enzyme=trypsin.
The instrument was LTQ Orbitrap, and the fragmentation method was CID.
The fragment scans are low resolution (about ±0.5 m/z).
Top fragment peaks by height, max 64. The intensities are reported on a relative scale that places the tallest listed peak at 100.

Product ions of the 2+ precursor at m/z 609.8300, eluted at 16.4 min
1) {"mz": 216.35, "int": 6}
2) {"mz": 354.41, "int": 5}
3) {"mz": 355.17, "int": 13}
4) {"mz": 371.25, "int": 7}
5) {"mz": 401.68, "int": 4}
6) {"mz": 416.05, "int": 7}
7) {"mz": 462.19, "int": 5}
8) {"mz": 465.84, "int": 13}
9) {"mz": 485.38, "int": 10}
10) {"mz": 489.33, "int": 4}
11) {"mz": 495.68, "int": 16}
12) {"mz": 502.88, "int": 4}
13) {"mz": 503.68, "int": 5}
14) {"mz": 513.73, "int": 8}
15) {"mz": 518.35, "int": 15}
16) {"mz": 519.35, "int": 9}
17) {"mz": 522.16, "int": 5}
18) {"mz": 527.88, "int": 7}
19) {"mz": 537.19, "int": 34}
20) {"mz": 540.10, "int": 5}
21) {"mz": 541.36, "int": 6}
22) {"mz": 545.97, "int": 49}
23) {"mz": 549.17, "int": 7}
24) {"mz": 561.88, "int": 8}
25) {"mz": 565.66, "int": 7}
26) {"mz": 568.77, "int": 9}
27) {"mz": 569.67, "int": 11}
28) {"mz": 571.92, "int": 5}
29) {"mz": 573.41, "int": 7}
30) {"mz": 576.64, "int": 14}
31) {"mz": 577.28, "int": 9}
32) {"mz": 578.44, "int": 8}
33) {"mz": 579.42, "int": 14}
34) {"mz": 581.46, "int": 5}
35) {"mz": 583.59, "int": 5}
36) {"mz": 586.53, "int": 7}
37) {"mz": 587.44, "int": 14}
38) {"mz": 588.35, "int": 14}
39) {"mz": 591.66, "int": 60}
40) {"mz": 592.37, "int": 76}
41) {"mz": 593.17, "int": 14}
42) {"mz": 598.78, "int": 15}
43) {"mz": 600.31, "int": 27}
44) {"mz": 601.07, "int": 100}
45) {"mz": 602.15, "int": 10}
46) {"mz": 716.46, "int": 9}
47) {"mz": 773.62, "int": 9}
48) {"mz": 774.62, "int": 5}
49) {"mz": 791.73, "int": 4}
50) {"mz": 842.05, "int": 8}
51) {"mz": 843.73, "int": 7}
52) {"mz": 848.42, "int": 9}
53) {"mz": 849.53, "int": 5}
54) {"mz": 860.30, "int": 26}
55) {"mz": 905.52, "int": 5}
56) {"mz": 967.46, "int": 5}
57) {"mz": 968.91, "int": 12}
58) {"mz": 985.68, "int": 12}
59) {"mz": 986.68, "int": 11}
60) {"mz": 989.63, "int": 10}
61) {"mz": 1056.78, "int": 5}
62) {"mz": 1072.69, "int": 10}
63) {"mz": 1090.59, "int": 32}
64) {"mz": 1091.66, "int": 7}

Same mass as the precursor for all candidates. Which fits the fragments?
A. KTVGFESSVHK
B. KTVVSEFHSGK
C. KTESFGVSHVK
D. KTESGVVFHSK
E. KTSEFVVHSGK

Selected: D, KTESGVVFHSK. b and y ions that find a matching peak: 6 for A, 7 for B, 10 for C, 15 for D and 9 for E.

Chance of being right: 99%
Peak labels: 601.07 precursor-H2O(2+) | 545.97 y10(2+) | 537.19 b10(2+) or y10-H2O(2+) | 1090.59 y10 | 860.30 y8 | 495.68 y9(2+) | 518.35 y4 | 985.68 b9 | 1072.69 b10 | 989.63 y9 | 485.38 b5-H2O | 716.46 y6 | 773.62 y7 | 848.42 b8 | 1091.66 y10 13C | 371.25 y3 | 216.35 y2-H2O | 849.53 b8 13C | 967.46 b9-H2O | 354.41 y3-NH3 | 774.62 y7 13C